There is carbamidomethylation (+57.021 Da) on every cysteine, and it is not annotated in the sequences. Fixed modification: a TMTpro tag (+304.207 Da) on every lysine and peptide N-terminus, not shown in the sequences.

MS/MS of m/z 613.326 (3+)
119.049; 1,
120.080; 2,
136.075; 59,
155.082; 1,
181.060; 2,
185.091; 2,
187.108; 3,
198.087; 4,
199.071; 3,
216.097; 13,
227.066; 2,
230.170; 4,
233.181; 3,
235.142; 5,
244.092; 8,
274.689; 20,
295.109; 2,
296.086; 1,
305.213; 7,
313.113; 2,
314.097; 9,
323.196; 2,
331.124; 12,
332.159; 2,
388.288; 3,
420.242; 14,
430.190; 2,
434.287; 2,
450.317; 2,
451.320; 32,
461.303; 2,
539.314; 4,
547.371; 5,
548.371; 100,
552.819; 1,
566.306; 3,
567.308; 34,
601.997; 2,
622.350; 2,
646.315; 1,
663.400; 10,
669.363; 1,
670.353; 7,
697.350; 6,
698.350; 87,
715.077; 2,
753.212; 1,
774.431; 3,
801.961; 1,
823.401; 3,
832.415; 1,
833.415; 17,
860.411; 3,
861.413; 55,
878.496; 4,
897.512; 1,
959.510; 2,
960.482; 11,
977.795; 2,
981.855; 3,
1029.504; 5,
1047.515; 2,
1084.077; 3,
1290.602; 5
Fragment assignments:
m/z 451.32: y1 +K
m/z 548.37: y2 +P
m/z 274.69: y2++
m/z 663.40: y3 +D
m/z 878.50: y5 +SQ
m/z 420.24: b1 +D
m/z 567.31: b2 +F
m/z 698.35: b3 +M
m/z 861.41: b4 +Y
m/z 960.48: b5 +V
m/z 1047.52: b6 +S
m/z 1290.60: b8 +QD
m/z 323.20: y3-H2O++
m/z 774.43: y4-NH3
m/z 1029.50: b6-H2O
m/z 539.31: a2
m/z 670.35: a3
m/z 833.42: a4
m/z 187.11: internal-VS
m/z 198.09: internal-SQ-H2O
m/z 216.10: internal-SQ
m/z 244.09: internal-QD
m/z 295.11: internal-MY
m/z 313.11: internal-SQD-H2O
m/z 331.12: internal-SQD
m/z 430.19: internal-VSQD
m/z 120.08: imm. F
m/z 136.08: imm. Y
m/z 305.21: whole tag
Candidate peptides:
1) DFMYVSQDPK (0.99)
Elemental formula: C71[13C]14H130N14[15N]4O24S
Stretches of unproven order: none

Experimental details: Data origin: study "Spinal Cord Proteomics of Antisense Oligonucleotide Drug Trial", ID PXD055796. The material is from Homo sapiens. Experimental condition: run type: fraction series; material: spinal cord tissue; extract: high-pH reversed-phase peptide fraction; fraction: 86. Proteins were subjected to digestion with trypsin. Fragmentation: HCD; instrument: Orbitrap Astral.